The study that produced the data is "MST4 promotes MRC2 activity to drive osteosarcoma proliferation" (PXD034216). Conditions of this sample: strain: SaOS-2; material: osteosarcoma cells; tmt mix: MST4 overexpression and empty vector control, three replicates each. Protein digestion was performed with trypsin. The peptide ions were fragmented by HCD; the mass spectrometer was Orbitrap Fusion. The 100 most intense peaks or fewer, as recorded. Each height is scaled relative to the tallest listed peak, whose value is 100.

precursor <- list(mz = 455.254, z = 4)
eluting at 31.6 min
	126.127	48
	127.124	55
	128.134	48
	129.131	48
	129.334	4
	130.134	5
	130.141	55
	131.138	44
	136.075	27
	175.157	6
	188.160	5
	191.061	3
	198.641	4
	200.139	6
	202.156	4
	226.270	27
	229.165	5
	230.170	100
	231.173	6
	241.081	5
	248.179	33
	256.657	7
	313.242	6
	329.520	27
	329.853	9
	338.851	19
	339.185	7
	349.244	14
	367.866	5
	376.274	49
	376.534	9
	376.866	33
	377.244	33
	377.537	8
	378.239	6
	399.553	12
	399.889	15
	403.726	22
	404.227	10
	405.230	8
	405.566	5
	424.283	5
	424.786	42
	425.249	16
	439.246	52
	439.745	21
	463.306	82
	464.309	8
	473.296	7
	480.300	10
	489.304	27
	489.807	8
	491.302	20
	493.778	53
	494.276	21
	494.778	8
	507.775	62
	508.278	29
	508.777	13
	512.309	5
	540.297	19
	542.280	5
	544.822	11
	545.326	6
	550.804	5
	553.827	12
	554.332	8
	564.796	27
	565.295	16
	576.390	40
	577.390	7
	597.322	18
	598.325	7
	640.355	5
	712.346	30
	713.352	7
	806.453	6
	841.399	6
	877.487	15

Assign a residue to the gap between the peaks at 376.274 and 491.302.
Gap 115.028: aspartate (D), residue mass 115.027.

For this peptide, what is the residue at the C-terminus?
It is lysine (K).

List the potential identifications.
[+229.1629]-FYGDEEK[+229.1629]DK[+229.1629] - 0.99

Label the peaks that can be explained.
230.170 is whole tag; 130.141 is reporter; 127.124 is reporter; 376.274 is y1; 128.134 is reporter; 126.127 is reporter; 129.131 is reporter; 131.138 is reporter; 424.786 is y3²⁺; 377.244 is b1; 712.346 is b4; 136.075 is Imm-Y; 489.304 is y4²⁺; 491.302 is y2; 540.297 is b2; 597.322 is b3; 349.244 is a1; 553.827 is y5²⁺; 544.822 is y5-H2O²⁺; 480.300 is y4-H2O²⁺; 554.332 is y5²⁺+i; 489.807 is y4²⁺+i; 713.352 is b4+i; 598.325 is b3+i; 473.296 is y2-H2O; 841.399 is b5; 545.326 is y5-H2O²⁺+i; 231.173 is whole tag+i; 130.134 is reporter; 512.309 is a2

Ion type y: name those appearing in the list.
y1, y2, y3, y4 and y5.

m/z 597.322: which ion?
The peak at m/z 597.322 is b3: the first 3 residues (FYG), charge 1+.

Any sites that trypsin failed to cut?
Missed sites: 1, after K7.

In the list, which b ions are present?
b1, b2, b3, b4 and b5.